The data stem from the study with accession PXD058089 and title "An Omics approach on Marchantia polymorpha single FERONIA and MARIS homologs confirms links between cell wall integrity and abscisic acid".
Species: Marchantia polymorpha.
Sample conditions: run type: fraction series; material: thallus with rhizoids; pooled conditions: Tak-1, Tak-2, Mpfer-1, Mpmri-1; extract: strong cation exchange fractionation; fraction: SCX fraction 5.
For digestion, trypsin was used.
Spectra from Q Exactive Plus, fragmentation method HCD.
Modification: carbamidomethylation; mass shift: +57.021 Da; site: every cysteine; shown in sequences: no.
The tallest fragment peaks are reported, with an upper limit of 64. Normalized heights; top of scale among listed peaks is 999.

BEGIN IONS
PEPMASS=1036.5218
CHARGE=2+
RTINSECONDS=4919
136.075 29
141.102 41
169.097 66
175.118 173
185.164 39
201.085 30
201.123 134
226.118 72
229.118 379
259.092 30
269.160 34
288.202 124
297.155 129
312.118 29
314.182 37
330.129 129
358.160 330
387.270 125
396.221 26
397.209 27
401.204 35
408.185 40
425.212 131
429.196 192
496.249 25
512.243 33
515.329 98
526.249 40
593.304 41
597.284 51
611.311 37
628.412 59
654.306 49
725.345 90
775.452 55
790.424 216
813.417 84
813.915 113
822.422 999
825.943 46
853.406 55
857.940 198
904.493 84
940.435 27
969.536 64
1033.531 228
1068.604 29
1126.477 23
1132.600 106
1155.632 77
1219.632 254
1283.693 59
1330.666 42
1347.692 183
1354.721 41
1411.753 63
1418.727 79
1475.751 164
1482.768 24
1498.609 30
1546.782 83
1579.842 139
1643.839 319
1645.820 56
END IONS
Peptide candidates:
#1 VEEAPAGAQSVEEM(+15.99)LQVLR (confidence 99%)
PTMs: oxidation on M14
Chemical formula: C87H146N24O32S
Calculated monoisotopic mass: 2071.0256 Da
Mass error: +1.7 ppm
Share of listed intensity explained: 93%
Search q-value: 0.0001
Observed mass: 2071.029 Da
Residues the ladder does not order: V1-E2
Interpreted peaks: 175.118 y1 | 288.202 y2 | 387.270 y3 | 515.329 y4 | 628.412 y5 | 775.452 y6 | 904.493 y7 | 1033.531 y8 | 1132.600 y9 | 1219.632 y10 | 1347.692 y11 | 1418.727 y12 | 1475.751 y13 | 1546.782 y14 | 1643.839 y15 | 822.422 y15++ | 857.940 y16++ | 229.118 b2 | 358.160 b3 | 429.196 b4 | 526.249 b5 | 597.284 b6 | 654.306 b7 | 725.345 b8 | 853.406 b9 | 940.435 b10 | 969.536 y8-CH4SO | 1068.604 y9-CH4SO | 1155.632 y10-CH4SO | 1283.693 y11-CH4SO | 1330.666 y11-NH3 | 1354.721 y12-CH4SO | 1411.753 y13-CH4SO | 1579.842 y15-CH4SO | 790.424 y15-CH4SO++ | 813.417 y15-H2O++ | 813.915 y15-NH3++ | 825.943 y16-CH4SO++ | 201.123 a2 | 401.204 a4 | 141.102 AP-CO internal | 169.097 AP internal | 201.085 EA internal | 226.118 PAG internal | 259.092 EE internal | 297.155 APAG internal | 312.118 EEA-H2O internal | 330.129 EEA internal | 425.212 PAGAQ internal | 512.243 PAGAQS internal